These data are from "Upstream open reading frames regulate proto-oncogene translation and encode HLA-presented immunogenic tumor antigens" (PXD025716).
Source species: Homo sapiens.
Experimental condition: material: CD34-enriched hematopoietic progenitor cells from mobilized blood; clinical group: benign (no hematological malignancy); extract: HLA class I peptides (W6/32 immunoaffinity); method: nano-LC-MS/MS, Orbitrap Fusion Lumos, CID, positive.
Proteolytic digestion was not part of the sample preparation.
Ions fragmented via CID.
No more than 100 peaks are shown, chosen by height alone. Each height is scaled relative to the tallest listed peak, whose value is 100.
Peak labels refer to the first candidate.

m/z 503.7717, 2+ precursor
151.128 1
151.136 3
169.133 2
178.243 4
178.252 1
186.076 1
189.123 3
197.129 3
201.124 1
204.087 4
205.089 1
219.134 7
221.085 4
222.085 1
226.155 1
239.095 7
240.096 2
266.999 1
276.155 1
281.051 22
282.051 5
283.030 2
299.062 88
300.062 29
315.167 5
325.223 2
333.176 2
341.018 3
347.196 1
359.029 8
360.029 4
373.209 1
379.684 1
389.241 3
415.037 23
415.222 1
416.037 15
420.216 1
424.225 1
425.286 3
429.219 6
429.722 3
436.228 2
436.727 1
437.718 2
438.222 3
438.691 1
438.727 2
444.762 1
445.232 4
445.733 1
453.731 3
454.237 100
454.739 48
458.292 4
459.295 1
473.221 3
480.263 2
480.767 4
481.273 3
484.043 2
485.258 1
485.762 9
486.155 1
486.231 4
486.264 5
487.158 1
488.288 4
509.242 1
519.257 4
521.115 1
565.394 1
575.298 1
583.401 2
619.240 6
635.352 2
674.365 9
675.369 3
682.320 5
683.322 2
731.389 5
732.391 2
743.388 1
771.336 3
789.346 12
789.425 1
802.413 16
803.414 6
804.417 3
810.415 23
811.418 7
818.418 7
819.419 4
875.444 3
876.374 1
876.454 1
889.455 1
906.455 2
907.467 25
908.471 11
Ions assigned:
189.12  y2+ +GL
276.16  y3+ +S
333.18  y4+ +G
519.26  y5+ +W
682.32  y6+ +Y
810.42  y7+ +K
907.47  y8+ +P
454.24  y8++
197.13  b2+ +VP
325.22  b3+ +K
488.29  b4+ +Y
674.37  b5+ +W
731.39  b6+ +G
818.42  b7+ +S
875.44  b8+ +G
438.22  b8++
315.17  y4-H2O+
889.46  y8-H2O+
445.23  y8-H2O++
429.22  b8-H2O++
169.13  a2+
226.16  int. PK
575.30  int. PKYW
429.72  b8-H2O++ isotope
438.73  b8++ isotope
445.73  y8-H2O++ isotope
454.74  y8++ isotope
675.37  b5+ isotope
683.32  y6+ isotope
732.39  b6+ isotope
811.42  y7+ isotope
819.42  b7+ isotope
876.45  b8+ isotope
908.47  y8+ isotope
Interpretation: VPKYWGSGL
P(correct): 99%
Modifications: none | Formula: C49H71N11O12 | Mass error: +0.5 ppm | Explained intensity: 46% | Species: Homo sapiens | Measured neutral mass: 1005.529 Da